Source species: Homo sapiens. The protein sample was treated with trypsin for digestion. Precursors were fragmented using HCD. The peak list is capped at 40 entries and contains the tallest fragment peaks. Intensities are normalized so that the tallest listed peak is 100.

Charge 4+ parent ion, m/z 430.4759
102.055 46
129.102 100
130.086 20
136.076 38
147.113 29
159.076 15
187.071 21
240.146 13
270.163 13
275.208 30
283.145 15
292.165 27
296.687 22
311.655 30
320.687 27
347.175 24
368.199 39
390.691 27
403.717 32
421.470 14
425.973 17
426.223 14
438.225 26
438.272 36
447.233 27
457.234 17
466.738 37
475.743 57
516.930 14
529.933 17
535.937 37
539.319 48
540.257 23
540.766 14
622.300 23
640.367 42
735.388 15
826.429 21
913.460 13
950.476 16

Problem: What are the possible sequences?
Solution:
#1 LGHRGVDASGETTYKK (confidence 99%)

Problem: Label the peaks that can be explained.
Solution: 147.113 (y1) | 275.208 (y2) | 438.272 (y3) | 539.319 (y4) | 270.163 (y4^2) | 640.367 (y5) | 320.687 (y5^2) | 826.429 (y7) | 913.460 (y8) | 457.234 (y8^2) | 516.930 (y14^3) | 535.937 (y15^3) | 735.388 (b7) | 368.199 (b7^2) | 403.717 (b8^2) | 447.233 (b9^2) | 950.476 (b10) | 475.743 (b10^2) | 129.102 (y1-H2O) | 130.086 (y1-NH3) | 438.225 (b9-H2O^2) | 466.738 (b10-H2O^2) | 425.973 (p-H2O^4) | 426.223 (p-NH3^4) | 159.076 (int AS) | 187.071 (int DA) | 292.165 (int YK) | 102.055 (E immonium) | 136.076 (Y immonium)

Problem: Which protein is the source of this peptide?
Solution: Phosphatidylinositol 4-phosphate 5-kinase type-1 gamma (PIP5K1C, O60331), residues 58 to 73.

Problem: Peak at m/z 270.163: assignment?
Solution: m/z 270.163 is assigned as y4^2, that is, the last 4 residues (TYKK), charge 2+.

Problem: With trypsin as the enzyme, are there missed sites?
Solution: n = 2; after R4 and K15.